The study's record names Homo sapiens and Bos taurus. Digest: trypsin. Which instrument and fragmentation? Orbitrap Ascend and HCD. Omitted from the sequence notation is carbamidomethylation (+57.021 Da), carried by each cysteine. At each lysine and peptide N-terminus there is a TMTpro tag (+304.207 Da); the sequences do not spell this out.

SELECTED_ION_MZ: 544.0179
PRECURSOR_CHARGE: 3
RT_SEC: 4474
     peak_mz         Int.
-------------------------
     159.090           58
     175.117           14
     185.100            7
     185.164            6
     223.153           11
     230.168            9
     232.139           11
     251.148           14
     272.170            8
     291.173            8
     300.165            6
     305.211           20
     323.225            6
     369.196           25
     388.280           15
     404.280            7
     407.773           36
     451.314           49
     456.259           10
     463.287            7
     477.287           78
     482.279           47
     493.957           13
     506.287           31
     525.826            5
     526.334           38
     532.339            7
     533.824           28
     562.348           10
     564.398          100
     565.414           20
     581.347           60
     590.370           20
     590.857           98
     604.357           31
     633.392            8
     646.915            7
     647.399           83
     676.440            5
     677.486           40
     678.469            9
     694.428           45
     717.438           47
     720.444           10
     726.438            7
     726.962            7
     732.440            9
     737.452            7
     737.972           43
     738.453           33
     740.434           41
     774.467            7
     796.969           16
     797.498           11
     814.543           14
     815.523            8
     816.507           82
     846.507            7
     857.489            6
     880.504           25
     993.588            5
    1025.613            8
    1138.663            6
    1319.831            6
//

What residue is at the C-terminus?
K, that is, lysine.

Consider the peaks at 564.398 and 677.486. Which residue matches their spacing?
Measured gap 113.088 versus residue mass 113.084: a match to leucine or isoleucine (L/I).

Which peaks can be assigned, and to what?
305.211 → intact tag
404.280 → b1
407.773 → y4 2+
451.314 → y1
477.287 → b6 2+
533.824 → b7 2+
564.398 → y2
590.370 → b8 2+
604.357 → b3
677.486 → y3
717.438 → b4
814.543 → y4
815.523 → p 2+
816.507 → b5

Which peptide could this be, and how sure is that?
#1 VAELVHILK (confidence 99%)
Probably co-isolated: NSLKELWLVIHGR, charge 4, m/z 544.08; its peaks: y1 175.117, y2 232.139, y3 369.196, y4 482.279, b2 506.287, y5 581.347, y6 694.428, y7 880.504, y8 993.588